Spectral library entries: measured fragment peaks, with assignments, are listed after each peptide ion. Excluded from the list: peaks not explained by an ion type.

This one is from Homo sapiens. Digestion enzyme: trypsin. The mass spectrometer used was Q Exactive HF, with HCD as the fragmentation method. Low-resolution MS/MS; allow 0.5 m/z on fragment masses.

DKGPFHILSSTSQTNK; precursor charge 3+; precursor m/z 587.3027
```
129.11   100% "y(1)-H2O"
261.21   39% "y(2)"
362.24   27% "y(3)"
577.33   37% "y(5)"
682.24   63% "b(6) or y(12)++"
765.37   26% "y(7)"
767.39   20% "a(7)"
852.39   50% "y(8)"
965.47   51% "y(9)"
966.53   21% "y(9) M+1"
```
Confidence: firm, 99%